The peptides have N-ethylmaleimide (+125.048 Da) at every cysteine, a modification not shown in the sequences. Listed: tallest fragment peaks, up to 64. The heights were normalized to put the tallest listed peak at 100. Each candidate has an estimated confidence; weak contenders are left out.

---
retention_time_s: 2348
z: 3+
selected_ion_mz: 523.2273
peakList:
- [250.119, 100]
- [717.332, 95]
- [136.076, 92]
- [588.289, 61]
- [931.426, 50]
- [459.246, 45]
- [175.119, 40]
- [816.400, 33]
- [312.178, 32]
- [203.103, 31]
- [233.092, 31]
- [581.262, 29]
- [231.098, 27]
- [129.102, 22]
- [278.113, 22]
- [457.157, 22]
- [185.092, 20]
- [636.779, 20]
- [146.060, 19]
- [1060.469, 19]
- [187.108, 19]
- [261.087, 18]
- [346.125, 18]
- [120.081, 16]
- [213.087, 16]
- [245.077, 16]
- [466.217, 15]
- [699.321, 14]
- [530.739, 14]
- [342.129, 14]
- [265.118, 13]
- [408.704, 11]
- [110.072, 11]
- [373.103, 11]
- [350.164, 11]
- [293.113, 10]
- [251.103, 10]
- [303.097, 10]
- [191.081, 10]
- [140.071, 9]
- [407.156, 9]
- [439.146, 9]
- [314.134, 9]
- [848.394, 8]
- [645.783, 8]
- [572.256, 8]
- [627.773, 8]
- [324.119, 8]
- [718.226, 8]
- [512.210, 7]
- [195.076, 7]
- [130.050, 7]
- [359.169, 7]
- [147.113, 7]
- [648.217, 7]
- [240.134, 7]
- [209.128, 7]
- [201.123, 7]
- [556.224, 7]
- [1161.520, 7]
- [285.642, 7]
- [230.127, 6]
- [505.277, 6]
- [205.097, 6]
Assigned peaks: y1 (175.12), y2 (312.18), y3 (459.25), y3^2 (230.13), y4 (588.29), y5 (717.33), y5^2 (359.17), y6 (816.40), y6^2 (408.70), y7 (931.43), y7^2 (466.22), y8 (1060.47), y8^2 (530.74), y9 (1161.52), y9^2 (581.26), y10^2 (645.78), b2 (278.11), b3 (407.16), y4-H2O^2 (285.64), y5-H2O (699.32), y5-H2O^2 (350.16), y9-H2O^2 (572.26), y10-H2O^2 (636.78), b2-NH3 (261.09), a2 (250.12), internal ET-CO (203.10), internal ET-H2O (213.09), internal ET (231.10), internal ED (245.08), internal YE-CO (265.12), internal YE (293.11), internal TED (346.13), imm(H) (110.07), imm(F) (120.08), imm(Y) (136.08)
Ranked matches:
1. NYETEDVEEFHR	very high, 99%
Molecular formula: C67H94N18O26 | Matched intensity: 74% | Bond coverage: 10 of 11 | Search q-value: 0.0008 | Precursor neutral mass: 1566.660 Da | Peptide ends: one end was not made by the enzyme

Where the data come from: Organism: Caenorhabditis elegans. Worms lysed in urea, trypsin digested, diGly (K-ε-GG) antibody enrichment of Ub-peptides, C18 StageTip cleanup, label-free LC-MS/MS on Q Exactive Plus. Sample conditions: material: whole worms; genotype: wild type; time: day 5 of adulthood; extract: diGly (K-ε-GG) peptide enrichment; treatment: vector RNAi (control). Enzyme: trypsin. Ion dissociation was performed by HCD.